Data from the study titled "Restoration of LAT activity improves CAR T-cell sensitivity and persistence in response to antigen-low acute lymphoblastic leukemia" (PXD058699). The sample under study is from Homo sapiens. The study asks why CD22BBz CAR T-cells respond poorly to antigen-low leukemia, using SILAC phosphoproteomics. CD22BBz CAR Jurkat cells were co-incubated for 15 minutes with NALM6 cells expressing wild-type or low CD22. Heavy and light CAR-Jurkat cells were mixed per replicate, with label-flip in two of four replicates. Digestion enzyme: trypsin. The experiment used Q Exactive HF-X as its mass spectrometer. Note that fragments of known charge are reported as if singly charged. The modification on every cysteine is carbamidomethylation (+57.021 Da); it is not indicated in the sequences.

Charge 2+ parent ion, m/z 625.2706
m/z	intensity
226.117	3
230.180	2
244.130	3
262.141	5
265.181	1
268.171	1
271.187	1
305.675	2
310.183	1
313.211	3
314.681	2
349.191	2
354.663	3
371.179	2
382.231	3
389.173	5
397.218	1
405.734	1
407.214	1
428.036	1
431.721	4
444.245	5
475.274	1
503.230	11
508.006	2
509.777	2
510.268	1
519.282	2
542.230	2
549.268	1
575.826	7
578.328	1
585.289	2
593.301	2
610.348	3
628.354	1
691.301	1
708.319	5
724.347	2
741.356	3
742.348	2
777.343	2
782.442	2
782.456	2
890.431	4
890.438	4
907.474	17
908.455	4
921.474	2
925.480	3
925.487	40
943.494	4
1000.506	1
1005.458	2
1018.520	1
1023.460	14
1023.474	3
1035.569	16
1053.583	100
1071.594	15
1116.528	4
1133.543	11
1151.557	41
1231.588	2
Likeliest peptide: RRS[+79.9663]LDS[+79.9663]IDK (confidence 50%); alternatively RRS[+79.9663]LDS[+79.9663]LDK (confidence 50%)
Marked peaks (best match): y2-H2O 244.130 | y2 262.141 | b5-H3PO4²⁺ 305.675 | b2 313.211 | b5²⁺ 354.663 | b3-H3PO4 382.231 | b6-H3PO4²⁺ 389.173 | y4-H3PO4 444.245 | b8-H3PO4²⁺ 503.230 | y4 542.230 | b4 593.301 | b5-H3PO4 610.348 | b5-NH3 691.301 | b5 708.319 | b6-H3PO4 777.343 | b7-H3PO4 890.431 | b8-H3PO4 1005.458